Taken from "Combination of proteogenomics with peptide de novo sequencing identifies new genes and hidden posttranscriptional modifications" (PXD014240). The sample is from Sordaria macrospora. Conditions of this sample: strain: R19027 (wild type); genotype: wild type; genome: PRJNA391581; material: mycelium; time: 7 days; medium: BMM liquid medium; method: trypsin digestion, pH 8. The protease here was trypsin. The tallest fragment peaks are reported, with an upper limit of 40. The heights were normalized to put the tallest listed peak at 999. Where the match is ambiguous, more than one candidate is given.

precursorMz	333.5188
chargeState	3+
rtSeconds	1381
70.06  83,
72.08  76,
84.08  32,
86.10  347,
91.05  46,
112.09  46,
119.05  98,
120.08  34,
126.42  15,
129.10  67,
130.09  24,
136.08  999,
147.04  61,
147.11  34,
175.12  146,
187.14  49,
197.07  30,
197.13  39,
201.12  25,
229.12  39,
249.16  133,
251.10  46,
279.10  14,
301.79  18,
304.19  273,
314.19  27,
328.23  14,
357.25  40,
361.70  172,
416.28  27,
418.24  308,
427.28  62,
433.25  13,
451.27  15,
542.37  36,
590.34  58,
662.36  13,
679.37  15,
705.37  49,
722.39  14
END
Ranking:
- YLDYIRR (99%)
Molecular formula: C46H71N13O12
Precursor error: +0.1 ppm
Backbone bonds with an ion: 4 of 6
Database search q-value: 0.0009
From protein: mRNA 3'-end-processing protein RNA14 (SMACR_08606, A0A8S8ZT32)
Residues: 323-329
Observed mass: 997.535 Da
Peak identities:
- 86.10: immonium L/I
- 112.09: immonium R-NH3
- 136.08: immonium Y
- 175.12: y1+
- 201.12: int(LD-CO)
- 229.12: int(LD)
- 249.16: a2+
- 251.10: int(DY-CO)
- 279.10: int(DY)
- 304.19: y4++
- 314.19: y2-NH3+
- 361.70: y5++
- 418.24: y6++
- 427.28: y3-NH3+
- 433.25: int(YIR)
- 590.34: y4-NH3+
- 705.37: y5-NH3+
- 722.39: y5+